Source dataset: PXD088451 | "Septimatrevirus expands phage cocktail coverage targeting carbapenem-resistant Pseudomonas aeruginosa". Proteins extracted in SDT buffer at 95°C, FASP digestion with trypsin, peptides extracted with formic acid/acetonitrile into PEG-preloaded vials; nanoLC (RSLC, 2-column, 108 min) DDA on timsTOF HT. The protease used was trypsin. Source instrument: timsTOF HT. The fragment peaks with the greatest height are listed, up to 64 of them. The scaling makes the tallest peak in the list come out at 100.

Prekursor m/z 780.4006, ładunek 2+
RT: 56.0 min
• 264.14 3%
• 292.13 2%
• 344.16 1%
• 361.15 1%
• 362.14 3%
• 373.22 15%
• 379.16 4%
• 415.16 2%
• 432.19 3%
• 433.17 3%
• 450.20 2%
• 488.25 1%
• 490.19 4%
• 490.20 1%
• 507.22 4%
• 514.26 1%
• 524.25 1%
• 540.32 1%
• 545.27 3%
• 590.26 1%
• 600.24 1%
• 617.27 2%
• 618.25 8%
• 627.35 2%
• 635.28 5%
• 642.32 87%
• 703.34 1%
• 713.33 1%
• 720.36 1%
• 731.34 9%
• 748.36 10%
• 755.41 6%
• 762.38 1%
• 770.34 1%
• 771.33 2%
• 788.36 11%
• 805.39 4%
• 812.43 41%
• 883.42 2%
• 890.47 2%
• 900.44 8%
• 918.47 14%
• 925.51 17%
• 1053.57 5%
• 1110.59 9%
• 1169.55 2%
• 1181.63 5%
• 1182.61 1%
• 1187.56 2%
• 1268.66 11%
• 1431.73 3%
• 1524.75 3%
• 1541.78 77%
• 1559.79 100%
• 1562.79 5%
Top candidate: QYSAGQLGLPGDPTR
Match confidence: 99%
Modifications: none; Elemental formula: C67H106N20O23; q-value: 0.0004; Neutral mass: 1558.787 Da; Peptide ends: one end was not made by the enzyme; Stretches of unproven order: P13-R15
Labelled peaks:
- 1559.79: precursor
- 642.32: y6
- 812.43: y8
- 925.51: y9
- 373.22: y3
- 918.47: b9
- 788.36: b8-NH3
- 1268.66: y13
- 748.36: b7
- 1110.59: y11
- 731.34: b7-NH3
- 618.25: b6-NH3
- 755.41: y7
- 1053.57: y10
- 1181.63: y12
- 635.28: b6
- 805.39: b8
- 507.22: b5
- 379.16: b3
- 490.19: b5-NH3
- 264.14: a2
- 433.17: b4-NH3
- 362.14: b3-NH3
- 432.19: b4-H2O
- 1431.73: y14
- 545.27: y5
- 292.13: b2
- 890.47: a9
- 1187.56: b12
- 450.20: b4
- 617.27: b6-H2O
- 1169.55: b12-H2O
- 344.16: SAGQ internal
- 720.36: a7
- 488.25: y4
- 361.15: b3-H2O